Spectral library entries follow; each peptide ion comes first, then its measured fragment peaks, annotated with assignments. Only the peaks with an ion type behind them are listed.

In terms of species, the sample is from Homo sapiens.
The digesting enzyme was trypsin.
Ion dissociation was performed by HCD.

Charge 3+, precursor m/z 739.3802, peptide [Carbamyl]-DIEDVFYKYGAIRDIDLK
120.081	36	imm F
129.102	100	y1-H2O
130.086	25	y1-NH3
136.076	21	imm Y
147.113	61	y1
159.040	11	b1
187.107	14	internal DV-CO
201.123	77	internal DI-CO
215.102	17	internal DV
215.139	19	internal IE-CO
229.118	24	internal DI
242.186	10	y2-H2O
243.133	13	internal IE
245.076	20	internal ED
247.144	16	internal VF
260.196	98	y2
272.124	49	b2
292.165	20	internal YK
326.134	10	internal EDV-H2O
344.145	33	internal EDV
358.160	50	internal IED
362.170	20	internal DVF
401.166	17	b3
488.307	15	y4
491.213	11	internal EDVF
516.192	30	b4
582.323	12	y10++
597.251	9	b5-H2O
646.371	20	y11++
727.904	14	y12++
728.404	19	y12++ isotope
759.439	12	y6
801.440	16	y13++
801.938	19	y13++ isotope
899.970	9	y15-NH3++
908.484	18	y15++
973.012	14	y16++
1000.578	46	y9
1145.635	8	y10-H2O
1163.641	72	y10
1291.742	26	y11
1601.881	10	y13
Probability correct: 99%

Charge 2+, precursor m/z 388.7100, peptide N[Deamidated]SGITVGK
129.103	40	y1-H2O
130.087	16	y1-NH3
143.119	11	internal GI-CO
147.114	15	y1
157.098	2	internal VG
171.114	9	internal GI
173.129	10	internal TV-CO
175.073	71	a2
185.058	24	b2-H2O
186.125	27	y2-H2O
187.109	4	y2-NH3
201.125	10	internal TV
203.068	17	b2
204.136	100	y2
215.142	3	internal IT
240.136	3	internal SGI-H2O
242.079	34	b3-H2O
254.151	17	internal GIT-H2O
258.145	3	internal SGI
260.089	3	b3
272.162	19	internal GIT
303.206	37	y3
371.229	4	internal GITV
404.253	89	y4
499.331	2	y5-H2O
517.340	20	y5
556.353	3	y6-H2O
574.359	81	y6
661.396	4	y7
Probability correct: 90%

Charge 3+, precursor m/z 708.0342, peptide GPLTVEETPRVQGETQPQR
127.087	42	a2
155.081	63	b2
175.119	18	y1
215.139	5	internal LT
226.119	6	internal QP
240.171	8	a3
250.155	7	b3-H2O
268.166	15	b3
351.203	18	b4-H2O
369.213	12	b4
383.203	14	y3-NH3
400.232	9	y3
450.273	5	b5-H2O
629.339	7	y5
648.344	17	y11++
698.868	22	y12++
754.387	5	y13-H2O++
763.390	31	y13++
815.399	10	y7
818.908	9	y14-H2O++
819.404	10	y14-NH3++
827.910	100	y14++
877.444	75	y15++
918.966	6	y16-H2O++
927.968	94	y16++
943.467	5	y8
975.510	8	y17-H2O++
984.512	31	y17++
1042.529	7	y9
1278.661	5	y11-NH3
1279.670	5	y11-NH3 isotope
Probability correct: 99%

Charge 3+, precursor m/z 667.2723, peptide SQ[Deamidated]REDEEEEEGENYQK
102.055	100	imm E
129.103	10	y1-H2O
130.087	16	y1-NH3
136.076	11	imm Y
147.113	33	y1
187.071	13	internal EG
189.087	9	a2
217.082	9	b2
231.097	7	internal EE-CO
241.082	41	internal EE-H2O
257.161	10	y2-H2O
258.144	16	y2-NH3
259.092	37	internal EE
275.171	18	y2
373.184	7	b3
429.168	6	b7-H2O++
438.173	13	b7++
438.235	18	y3
493.688	10	b8-H2O++
502.224	8	b4
502.693	12	b8++
552.277	24	y4
567.216	9	b9++
617.253	27	b5
681.322	11	y5
721.314	8	y6-NH3
728.283	7	b6-H2O
738.341	90	y6
746.296	48	b6
847.343	8	a7
849.372	13	y7-H2O
850.365	13	y7-NH3
857.330	9	b7-H2O
867.385	42	y7
875.338	72	b7
976.389	7	a8
978.417	9	y8-H2O
986.379	6	b8-H2O
996.428	25	y8
1004.380	62	b8
1105.422	6	a9
1125.462	7	y9
1133.425	30	b9
Probability correct: 99%

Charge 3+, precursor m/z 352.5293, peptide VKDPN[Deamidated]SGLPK
129.103	75	y1-H2O
130.087	11	y1-NH3
147.113	22	y1
185.093	6	internal DP-CO
213.087	12	internal DP
226.155	33	y2-H2O
227.140	3	y2-NH3
228.171	8	b2
244.130	11	internal KD
244.166	100	y2
300.120	5	internal PN[Deamidated]S
325.188	4	b3-H2O
328.116	6	internal DPN[Deamidated]
343.198	17	b3
357.142	2	internal PN[Deamidated]SG
357.197	3	y7++
357.251	5	y3
414.272	12	y4
415.148	2	internal DPN[Deamidated]S
456.210	17	internal KDPN[Deamidated]
501.305	17	y5
598.324	2	y6-H2O
616.333	3	y6
681.320	3	b7-H2O
695.371	6	y7-H2O
713.385	13	y7
Probability correct: 99%